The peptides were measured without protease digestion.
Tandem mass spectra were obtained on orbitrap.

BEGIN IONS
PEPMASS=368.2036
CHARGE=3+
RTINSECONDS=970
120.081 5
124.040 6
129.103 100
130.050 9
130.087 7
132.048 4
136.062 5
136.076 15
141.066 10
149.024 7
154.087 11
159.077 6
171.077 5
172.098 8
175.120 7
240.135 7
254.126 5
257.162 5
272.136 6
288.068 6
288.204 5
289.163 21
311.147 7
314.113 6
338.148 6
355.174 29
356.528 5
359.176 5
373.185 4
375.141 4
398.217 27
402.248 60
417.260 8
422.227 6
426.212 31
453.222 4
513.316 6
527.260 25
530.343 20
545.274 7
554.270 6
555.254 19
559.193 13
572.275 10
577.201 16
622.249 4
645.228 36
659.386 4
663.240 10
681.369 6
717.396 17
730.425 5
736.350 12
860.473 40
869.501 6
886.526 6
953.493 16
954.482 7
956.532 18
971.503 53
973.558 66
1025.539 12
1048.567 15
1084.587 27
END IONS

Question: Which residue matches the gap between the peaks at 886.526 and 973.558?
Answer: A residue mass of 87.032, that of serine (S), matches the observed gap of 87.032.

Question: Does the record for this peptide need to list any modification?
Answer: No, none to report.

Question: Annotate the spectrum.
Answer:
ion	m/z
y8	973.558
y3	402.248
b8	971.503
b4-18	426.212
b3-18	355.174
y4	530.343
b5-18	555.254
y8-17	956.532
b8-18	953.493
b8-17	954.482
y7	886.526
y4-17	513.316
y7-17	869.501
y2	288.204
y6	730.425
y4-17^2	257.162
b3	373.185
y5	659.386

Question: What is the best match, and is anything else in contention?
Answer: ESRAEKNRL, 0.99

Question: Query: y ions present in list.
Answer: y2, y3, y4, y5, y6, y7 and y8.

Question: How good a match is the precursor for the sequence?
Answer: Calculation gives m/z 368.2036, hence an error of -0.1 ppm.

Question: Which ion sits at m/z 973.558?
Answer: The ion observed at m/z 973.558 is y8. It represents the last 8 residues (SRAEKNRL), charge 1+.